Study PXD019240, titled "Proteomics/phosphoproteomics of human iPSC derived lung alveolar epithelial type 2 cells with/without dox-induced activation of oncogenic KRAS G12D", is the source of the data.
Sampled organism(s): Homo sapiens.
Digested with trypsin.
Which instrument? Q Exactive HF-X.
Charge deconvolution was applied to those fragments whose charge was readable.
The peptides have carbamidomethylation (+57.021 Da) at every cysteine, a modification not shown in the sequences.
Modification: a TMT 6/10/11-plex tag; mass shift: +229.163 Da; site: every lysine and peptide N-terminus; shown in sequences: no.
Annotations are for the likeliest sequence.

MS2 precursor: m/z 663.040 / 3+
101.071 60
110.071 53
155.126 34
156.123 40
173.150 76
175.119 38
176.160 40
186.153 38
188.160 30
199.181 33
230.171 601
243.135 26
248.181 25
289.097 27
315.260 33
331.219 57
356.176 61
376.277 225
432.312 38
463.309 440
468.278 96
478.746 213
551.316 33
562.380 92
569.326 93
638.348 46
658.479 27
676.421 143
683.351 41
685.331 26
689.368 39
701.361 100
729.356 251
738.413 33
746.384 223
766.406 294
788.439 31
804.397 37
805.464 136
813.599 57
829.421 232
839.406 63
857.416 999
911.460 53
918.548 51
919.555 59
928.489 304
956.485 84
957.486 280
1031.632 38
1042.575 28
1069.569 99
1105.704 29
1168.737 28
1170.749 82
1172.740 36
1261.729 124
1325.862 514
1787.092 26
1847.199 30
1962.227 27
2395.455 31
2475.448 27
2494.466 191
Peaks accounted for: 376.277 (y1+) | 463.309 (y2+) | 562.380 (y3+) | 676.421 (y4+) | 805.464 (y5+) | 918.548 (y6+) | 1031.632 (y7+) | 331.219 (b1+) | 468.278 (b2+) | 569.326 (b3+) | 729.356 (b4+) | 857.416 (b5+) | 956.485 (b6+) | 478.746 (b6++) | 1069.569 (b7+) | 788.439 (y5-NH3+) | 551.316 (b3-H2O+) | 356.176 (b4-H2O++) | 839.406 (b5-H2O+) | 701.361 (a4+) | 829.421 (a5+) | 928.489 (a6+) | 243.135 (int IE) | 289.097 (int CQ) | 101.071 (imm(Q)) | 110.071 (imm(H)) | 230.171 (intact tag) | 919.555 (y6+ 13C)
First choice: THTCQVIIENVSK (prob. 99%)
Mods: only the fixed ones
Formula: C80[13C]8H149N21[15N]2O26S
Matched intensity: 63%
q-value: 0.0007
Protein match: Zinc finger protein 280C (ZNF280C, Q8ND82)
Residues: 711-723
Taxon: Homo sapiens
Neutral mass: 1986.098 Da